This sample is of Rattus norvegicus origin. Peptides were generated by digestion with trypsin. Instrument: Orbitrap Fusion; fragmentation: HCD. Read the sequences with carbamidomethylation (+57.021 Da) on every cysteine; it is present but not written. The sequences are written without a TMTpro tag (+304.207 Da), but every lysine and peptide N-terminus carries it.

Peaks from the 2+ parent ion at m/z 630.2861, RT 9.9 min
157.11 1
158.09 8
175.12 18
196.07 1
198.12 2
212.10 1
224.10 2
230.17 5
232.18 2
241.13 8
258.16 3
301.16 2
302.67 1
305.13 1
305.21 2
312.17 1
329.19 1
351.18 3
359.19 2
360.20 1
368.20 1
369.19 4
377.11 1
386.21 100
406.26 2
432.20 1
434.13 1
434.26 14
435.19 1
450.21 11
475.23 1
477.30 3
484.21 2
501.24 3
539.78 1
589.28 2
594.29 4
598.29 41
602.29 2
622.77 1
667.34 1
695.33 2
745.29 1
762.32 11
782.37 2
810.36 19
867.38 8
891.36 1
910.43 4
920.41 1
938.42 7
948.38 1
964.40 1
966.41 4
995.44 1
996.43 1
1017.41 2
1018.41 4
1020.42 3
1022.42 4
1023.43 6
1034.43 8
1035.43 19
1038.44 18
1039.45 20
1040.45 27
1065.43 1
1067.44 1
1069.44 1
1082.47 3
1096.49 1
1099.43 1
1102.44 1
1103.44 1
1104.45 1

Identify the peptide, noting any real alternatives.
ECTDGAM[Oxidation]R (confidence 0.99)

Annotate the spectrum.
y1-H2O (157.11) | y1-NH3 (158.09) | y1 (175.12) | y2-CH4SO (258.16) | y2-NH3 (305.13) | cleaved tag (305.21) | y3-CH4SO (329.19) | int. CTD (377.11) | y4-CH4SO (386.21) | a1 (406.26) | y4-H2O (432.20) | int. CTDG (434.13) | b1 (434.26) | y4 (450.21) | y5-CH4SO (501.24) | b2 (594.29) | precursor-CH4SO^2 (598.29) | y6-CH4SO (602.29) | a3 (667.34) | b3 (695.33) | y7-CH4SO (762.32) | a4 (782.37) | b4 (810.36) | b5 (867.38) | a6 (910.43) | b6-H2O (920.41) | b6 (938.42) | b7-H2O (1067.44)

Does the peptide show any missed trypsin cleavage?
None.

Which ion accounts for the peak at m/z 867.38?
That's b5 at m/z 867.38, in other words the first 5 residues (ECTDG), charge 1+.

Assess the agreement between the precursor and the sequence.
-2.4 ppm, based on a calculated m/z of 630.2876.

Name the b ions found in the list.
b1, b2, b3, b4, b5 and b6.